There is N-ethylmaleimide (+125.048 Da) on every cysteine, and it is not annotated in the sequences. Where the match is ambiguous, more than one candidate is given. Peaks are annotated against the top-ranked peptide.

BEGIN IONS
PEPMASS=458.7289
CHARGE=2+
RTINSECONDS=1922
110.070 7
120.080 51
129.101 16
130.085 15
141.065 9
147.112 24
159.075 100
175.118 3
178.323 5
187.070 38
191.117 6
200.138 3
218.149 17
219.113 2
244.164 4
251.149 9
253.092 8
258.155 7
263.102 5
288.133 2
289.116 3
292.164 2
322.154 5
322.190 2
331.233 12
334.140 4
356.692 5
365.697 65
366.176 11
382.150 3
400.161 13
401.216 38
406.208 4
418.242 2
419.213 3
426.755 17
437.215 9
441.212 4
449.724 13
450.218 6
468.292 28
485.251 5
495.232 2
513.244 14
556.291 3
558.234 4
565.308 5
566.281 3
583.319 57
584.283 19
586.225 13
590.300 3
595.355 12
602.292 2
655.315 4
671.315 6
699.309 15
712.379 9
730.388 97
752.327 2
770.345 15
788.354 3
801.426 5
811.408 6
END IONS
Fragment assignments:
| m/z | ion |
|---|---|
| 147.112 | y1 |
| 218.149 | y2 |
| 331.233 | y3 |
| 468.292 | y4 |
| 583.319 | y5 |
| 292.164 | y5++ |
| 730.388 | y6 |
| 365.697 | y6++ |
| 801.426 | y7 |
| 401.216 | y7++ |
| 187.070 | b2 |
| 334.140 | b3 |
| 586.225 | b5 |
| 699.309 | b6 |
| 770.345 | b7 |
| 129.101 | y1-H2O |
| 130.085 | y1-NH3 |
| 200.138 | y2-H2O |
| 565.308 | y5-H2O |
| 712.379 | y6-H2O |
| 356.692 | y6-H2O++ |
| 159.075 | a2 |
| 558.234 | a5 |
| 671.315 | a6 |
| 449.724 | parent-H2O++ |
| 450.218 | parent-NH3++ |
| 191.117 | internal AF-CO |
| 219.113 | internal AF |
| 251.149 | internal HL |
| 253.092 | internal DH |
| 263.102 | internal FD |
| 366.176 | internal DHL |
| 400.161 | internal FDH |
| 437.215 | internal DHLA |
| 513.244 | internal FDHL |
| 110.070 | immonium H |
| 120.080 | immonium F |
Sequence: DAFDHLAK (99%)
PTMs: none
Calculated monoisotopic mass: 915.4450 Da
Mass error: -1.9 ppm
Matched intensity: 84%
Cleavages seen: 7 of 7
Neutral mass: 915.443 Da
Residues the ladder does not order: none

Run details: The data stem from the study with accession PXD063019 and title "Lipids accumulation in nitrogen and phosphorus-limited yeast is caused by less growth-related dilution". The study's record names Yarrowia lipolytica and Rhodotorula toruloides. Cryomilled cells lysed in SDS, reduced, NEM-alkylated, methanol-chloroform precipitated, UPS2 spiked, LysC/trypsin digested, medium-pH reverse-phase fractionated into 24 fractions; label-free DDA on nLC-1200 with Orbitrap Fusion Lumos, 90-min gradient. The sample: strain: IFO0880; material: cells; method: label-free data-dependent acquisition, Orbitrap Fusion Lumos. Peptides were generated by digestion with trypsin. Fragmentation type: HCD.